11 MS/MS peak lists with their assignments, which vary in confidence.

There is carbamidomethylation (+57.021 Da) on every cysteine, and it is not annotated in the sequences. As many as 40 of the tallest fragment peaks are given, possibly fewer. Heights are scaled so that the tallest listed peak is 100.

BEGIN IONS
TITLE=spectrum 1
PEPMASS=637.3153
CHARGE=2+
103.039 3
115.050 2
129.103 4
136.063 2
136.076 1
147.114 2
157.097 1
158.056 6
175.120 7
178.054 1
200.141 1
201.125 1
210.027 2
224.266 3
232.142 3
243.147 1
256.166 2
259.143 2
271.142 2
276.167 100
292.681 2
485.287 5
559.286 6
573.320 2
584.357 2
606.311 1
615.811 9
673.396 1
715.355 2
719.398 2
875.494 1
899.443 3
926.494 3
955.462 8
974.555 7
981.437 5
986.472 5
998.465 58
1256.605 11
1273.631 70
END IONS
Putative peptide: (carb)-NISSNRPADTR - good
Ion assignments:
| m/z | ion |
|---|---|
| 158.056 | b1 |
| 175.120 | y1 |
| 201.125 | internal IS |
| 243.147 | a2 |
| 259.143 | y2-NH3 |
| 271.142 | b2 |
| 276.167 | y2 |
| 559.286 | y5 |
| 715.355 | b6 |
| 899.443 | y8-NH3 |
| 981.437 | b9-NH3 |
| 986.472 | y9-NH3 |
| 998.465 | b9 |
| 1273.631 | parent |

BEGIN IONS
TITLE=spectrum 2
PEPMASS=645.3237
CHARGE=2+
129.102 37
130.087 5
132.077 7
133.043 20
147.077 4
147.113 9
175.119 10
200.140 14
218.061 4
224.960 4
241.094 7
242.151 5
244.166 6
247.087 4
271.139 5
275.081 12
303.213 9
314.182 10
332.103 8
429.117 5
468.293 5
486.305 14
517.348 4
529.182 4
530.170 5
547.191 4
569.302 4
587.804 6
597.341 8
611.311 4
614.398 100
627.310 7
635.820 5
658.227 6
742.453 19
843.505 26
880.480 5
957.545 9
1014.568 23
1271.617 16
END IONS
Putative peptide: GGCGNTQPTIRK at M+1 - firm
Ion assignments:
| m/z | ion |
|---|---|
| 129.102 | y1-H2O |
| 130.087 | y1-NH3 |
| 133.043 | immonium C(cam) |
| 147.113 | y1 |
| 218.061 | internal GC |
| 247.087 | a3 |
| 275.081 | b3 |
| 303.213 | y2 |
| 332.103 | b4 |
| 429.117 | b5-NH3 |
| 468.293 | internal PTIR |
| 517.348 | y4 |
| 529.182 | b6-H2O |
| 530.170 | b6-NH3 |
| 547.191 | b6 |
| 587.804 | y10^2 |
| 614.398 | y5 |
| 635.820 | parent-H2O^2 |
| 658.227 | b7-NH3 |
| 742.453 | y6 |
| 843.505 | y7 |
| 957.545 | y8 |
| 1014.568 | y9 |

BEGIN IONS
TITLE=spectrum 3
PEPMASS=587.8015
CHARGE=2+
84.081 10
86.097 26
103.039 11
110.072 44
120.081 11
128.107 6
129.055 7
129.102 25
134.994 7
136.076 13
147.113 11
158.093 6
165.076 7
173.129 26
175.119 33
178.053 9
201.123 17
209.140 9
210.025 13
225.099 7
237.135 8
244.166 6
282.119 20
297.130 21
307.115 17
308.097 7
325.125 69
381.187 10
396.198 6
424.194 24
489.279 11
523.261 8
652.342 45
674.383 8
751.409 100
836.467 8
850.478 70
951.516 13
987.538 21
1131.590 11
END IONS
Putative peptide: (carb)-GSHVVYNSIR - good
Ion assignments:
| m/z | ion |
|---|---|
| 86.097 | immonium L/I |
| 110.072 | immonium H |
| 136.076 | immonium Y |
| 158.093 | y1-NH3 |
| 173.129 | internal SI-CO |
| 175.119 | y1 |
| 201.123 | internal SI |
| 209.140 | internal HV-CO |
| 225.099 | internal SH |
| 237.135 | internal HV |
| 297.130 | a3 |
| 307.115 | b3-H2O |
| 325.125 | b3 |
| 396.198 | a4 |
| 424.194 | b4 |
| 489.279 | y4 |
| 523.261 | b5 |
| 652.342 | y5 |
| 751.409 | y6 |
| 850.478 | y7 |
| 987.538 | y8 |

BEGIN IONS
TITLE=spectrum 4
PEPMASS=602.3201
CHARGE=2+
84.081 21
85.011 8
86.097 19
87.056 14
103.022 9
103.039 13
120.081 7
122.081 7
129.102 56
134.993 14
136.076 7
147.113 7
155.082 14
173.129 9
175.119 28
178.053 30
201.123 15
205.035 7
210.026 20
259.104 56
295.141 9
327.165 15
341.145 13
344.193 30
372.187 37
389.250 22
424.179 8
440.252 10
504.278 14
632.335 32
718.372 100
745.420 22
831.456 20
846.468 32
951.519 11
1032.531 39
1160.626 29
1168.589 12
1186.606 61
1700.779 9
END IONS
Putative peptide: (carb)-KGETLQDTIR - good
Ion assignments:
| m/z | ion |
|---|---|
| 84.081 | immonium K-NH3 |
| 86.097 | immonium L/I |
| 175.119 | y1 |
| 341.145 | b3-NH3 |
| 389.250 | y3 |
| 504.278 | y4 |
| 632.335 | y5 |
| 745.420 | y6 |
| 846.468 | y7 |
| 1032.531 | y9 |

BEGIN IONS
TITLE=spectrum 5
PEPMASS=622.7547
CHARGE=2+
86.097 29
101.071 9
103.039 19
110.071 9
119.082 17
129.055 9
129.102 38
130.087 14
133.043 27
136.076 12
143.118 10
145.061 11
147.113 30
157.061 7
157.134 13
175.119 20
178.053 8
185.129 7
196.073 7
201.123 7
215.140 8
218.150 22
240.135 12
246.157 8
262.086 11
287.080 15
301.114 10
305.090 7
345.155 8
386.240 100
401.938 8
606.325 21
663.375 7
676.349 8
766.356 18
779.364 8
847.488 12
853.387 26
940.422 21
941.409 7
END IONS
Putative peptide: (carb)-TCSSCGYPAAK - good
Ion assignments:
| m/z | ion |
|---|---|
| 129.102 | y1-H2O |
| 130.087 | y1-NH3 |
| 133.043 | immonium C(cam) |
| 136.076 | immonium Y |
| 145.061 | b1 |
| 147.113 | y1 |
| 201.123 | y2-NH3 |
| 218.150 | y2 |
| 240.135 | internal PAA |
| 287.080 | b2-H2O |
| 305.090 | b2 |
| 386.240 | y4 |
| 606.325 | y6 |
| 766.356 | y7 |
| 853.387 | y8 |
| 940.422 | y9 |

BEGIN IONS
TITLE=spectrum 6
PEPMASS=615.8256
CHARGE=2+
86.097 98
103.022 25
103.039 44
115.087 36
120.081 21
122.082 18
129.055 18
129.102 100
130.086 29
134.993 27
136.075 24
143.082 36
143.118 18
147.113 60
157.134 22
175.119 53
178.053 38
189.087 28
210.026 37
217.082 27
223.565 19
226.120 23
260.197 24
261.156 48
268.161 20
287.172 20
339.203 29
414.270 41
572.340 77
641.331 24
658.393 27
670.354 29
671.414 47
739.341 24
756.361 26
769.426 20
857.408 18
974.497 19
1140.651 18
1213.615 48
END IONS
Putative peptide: (carb)-RQEAIDTLNK - tentative
Ion assignments:
| m/z | ion |
|---|---|
| 86.097 | immonium L/I |
| 129.102 | y1-H2O |
| 130.086 | y1-NH3 |
| 147.113 | y1 |
| 261.156 | y2 |
| 641.331 | b5 |
| 739.341 | b6-NH3 |
| 756.361 | b6 |
| 857.408 | b7 |

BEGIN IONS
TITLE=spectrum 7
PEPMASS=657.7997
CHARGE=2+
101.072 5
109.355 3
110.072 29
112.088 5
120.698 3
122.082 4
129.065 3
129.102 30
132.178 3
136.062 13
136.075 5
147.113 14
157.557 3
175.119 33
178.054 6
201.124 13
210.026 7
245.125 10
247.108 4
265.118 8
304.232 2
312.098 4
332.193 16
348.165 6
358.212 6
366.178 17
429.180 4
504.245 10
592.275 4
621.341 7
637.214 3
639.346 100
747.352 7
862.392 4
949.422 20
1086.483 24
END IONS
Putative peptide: DIHSDGSVGDGQK - firm
Ion assignments:
| m/z | ion |
|---|---|
| 101.072 | immonium Q |
| 110.072 | immonium H |
| 129.102 | y1-H2O |
| 147.113 | y1 |
| 201.124 | a2 |
| 332.193 | y3 |
| 348.165 | b3-H2O |
| 366.178 | b3 |
| 504.245 | y5 |
| 862.392 | y9 |
| 949.422 | y10 |
| 1086.483 | y11 |

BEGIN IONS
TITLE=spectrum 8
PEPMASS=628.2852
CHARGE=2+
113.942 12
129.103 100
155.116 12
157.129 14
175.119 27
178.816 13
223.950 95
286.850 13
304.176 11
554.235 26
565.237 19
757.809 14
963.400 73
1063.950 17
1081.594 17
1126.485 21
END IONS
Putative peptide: KYADQDETER at M+1 - good
Ion assignments:
| m/z | ion |
|---|---|
| 175.119 | y1 |
| 963.400 | y8 |
| 1126.485 | y9 |

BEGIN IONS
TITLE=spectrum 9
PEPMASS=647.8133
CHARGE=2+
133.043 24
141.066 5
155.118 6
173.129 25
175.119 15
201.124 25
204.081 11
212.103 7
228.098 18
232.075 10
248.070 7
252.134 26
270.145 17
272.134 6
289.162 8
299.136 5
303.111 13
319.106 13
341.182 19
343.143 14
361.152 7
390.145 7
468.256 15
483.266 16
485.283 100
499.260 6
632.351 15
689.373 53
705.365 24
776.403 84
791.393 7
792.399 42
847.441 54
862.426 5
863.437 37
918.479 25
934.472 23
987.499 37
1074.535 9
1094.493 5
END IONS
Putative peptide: CSSLAALSCAVR - speculative; else QMTAALAEACAR at M+2 - speculative
The evidence is split between these peptides.
Ion assignments for the leading candidate:
| m/z | ion |
|---|---|
| 133.043 | a1 |
| 175.119 | y1 |
| 248.070 | b2 |
| 319.106 | internal SCA |
| 343.143 | internal LSC-H2O |
| 361.152 | internal LSC |
| 705.365 | y6 |
| 776.403 | y7 |
| 847.441 | y8 |

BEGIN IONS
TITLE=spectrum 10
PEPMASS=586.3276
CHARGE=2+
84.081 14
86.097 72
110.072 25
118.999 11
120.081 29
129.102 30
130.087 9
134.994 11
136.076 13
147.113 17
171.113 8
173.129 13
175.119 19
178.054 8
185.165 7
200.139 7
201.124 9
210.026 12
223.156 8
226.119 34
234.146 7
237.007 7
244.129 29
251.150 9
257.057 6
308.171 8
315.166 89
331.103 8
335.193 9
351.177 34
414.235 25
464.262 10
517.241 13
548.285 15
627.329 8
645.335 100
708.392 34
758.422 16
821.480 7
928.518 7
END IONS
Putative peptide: (carb)-GIHIPYLTSK - tentative
Ion assignments:
| m/z | ion |
|---|---|
| 84.081 | immonium K-NH3 |
| 86.097 | immonium L/I |
| 110.072 | immonium H |
| 129.102 | y1-H2O |
| 130.087 | y1-NH3 |
| 136.076 | immonium Y |
| 147.113 | y1 |
| 234.146 | y2 |
| 335.193 | y3 |
| 351.177 | b3 |
| 464.262 | b4 |
| 708.392 | y6 |
| 821.480 | y7 |

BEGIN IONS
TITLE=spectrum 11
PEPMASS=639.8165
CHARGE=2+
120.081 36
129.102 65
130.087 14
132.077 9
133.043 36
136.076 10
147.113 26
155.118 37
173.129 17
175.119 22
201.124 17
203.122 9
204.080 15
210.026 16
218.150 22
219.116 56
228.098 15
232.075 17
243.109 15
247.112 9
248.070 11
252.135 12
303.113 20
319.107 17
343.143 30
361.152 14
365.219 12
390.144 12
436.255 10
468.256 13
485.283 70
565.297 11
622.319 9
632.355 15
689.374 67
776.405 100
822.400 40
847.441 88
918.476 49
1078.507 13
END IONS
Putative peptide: AAAM(ox)AVAATGSWR - tentative
Ion assignments:
| m/z | ion |
|---|---|
| 175.119 | y1 |
| 343.143 | b4-H2O |
| 361.152 | b4 |
| 847.441 | y8 |
| 918.476 | y9 |

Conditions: The study covers Chlamydomonas reinhardtii and Saccharomyces cerevisiae. The peptides come from proteins digested with trypsin. Data acquired on Q Exactive HF. Where isotope peaks gave a fragment's charge, it was converted to its singly charged m/z.